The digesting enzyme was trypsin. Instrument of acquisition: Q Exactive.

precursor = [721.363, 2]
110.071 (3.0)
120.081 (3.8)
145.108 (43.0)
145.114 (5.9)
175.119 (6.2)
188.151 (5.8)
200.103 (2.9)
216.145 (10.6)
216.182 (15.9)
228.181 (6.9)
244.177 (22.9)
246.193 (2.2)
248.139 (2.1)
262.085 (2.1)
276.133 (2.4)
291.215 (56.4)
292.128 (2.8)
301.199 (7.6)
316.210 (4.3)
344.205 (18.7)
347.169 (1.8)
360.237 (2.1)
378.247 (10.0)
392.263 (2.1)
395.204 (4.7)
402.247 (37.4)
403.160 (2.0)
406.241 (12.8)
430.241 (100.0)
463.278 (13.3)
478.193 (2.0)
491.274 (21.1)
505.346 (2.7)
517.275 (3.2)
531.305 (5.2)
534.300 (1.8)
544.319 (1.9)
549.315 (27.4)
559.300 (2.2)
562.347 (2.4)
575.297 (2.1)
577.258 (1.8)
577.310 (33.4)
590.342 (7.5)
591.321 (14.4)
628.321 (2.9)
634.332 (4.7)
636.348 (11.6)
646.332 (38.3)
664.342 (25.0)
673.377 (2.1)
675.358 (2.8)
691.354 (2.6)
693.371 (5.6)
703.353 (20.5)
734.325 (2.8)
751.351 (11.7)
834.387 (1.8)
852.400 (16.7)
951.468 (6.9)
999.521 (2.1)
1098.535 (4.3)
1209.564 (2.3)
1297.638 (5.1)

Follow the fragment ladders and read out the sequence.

With a charge of 2+, the precursor at m/z 721.363 amounts to 1440.711 Da as a neutral molecule.

Stepping through the y ions from the C-terminus, beginning from water plus a proton (19.018):
y1 291.215: +272.197 = K(+144.10)
y2 406.241: +115.026 = D
y3 534.300: +128.059 = Q
y4 591.321: +57.021 = G
y5 751.351: +160.030 = C(+57.02)
y6 852.400: +101.049 = T
y7 951.468: +99.068 = V
y8 1098.535: +147.067 = F
From: last y ion; to: whole peptide (MH+); difference: 343.18 = a mass that would fit A + Q, after taking off the terminal +144.10

b series, reading in from the N-terminus, initial value a proton (1.007):
b1 216.145: +215.138 = A with the terminal +144.10
b2 344.205: +128.060 = Q
b3 491.274: +147.069 = F
b4 590.342: +99.068 = V

The matched peptide reads (+144.10)-AQFVTC(+57.02)GQDK(+144.10) and has a calculated mass of 1440.727 Da.

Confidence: very likely
Peaks accounted for: immonium F at 120.081; tag ion at 145.108; a1 at 188.151; b1 at 216.145; y1 at 291.215; a2 at 316.210; b2 at 344.205; y2 at 406.241; a3 at 463.278; b3 at 491.274; y3-NH3 at 517.275; y3 at 534.300; a4 at 562.347; b4 at 590.342; y4 at 591.321; b5-H2O at 673.377; y5-NH3 at 734.325; y5 at 751.351; b6-NH3 at 834.387; y6 at 852.400; y7 at 951.468; y8 at 1098.535; y9-NH3 at 1209.564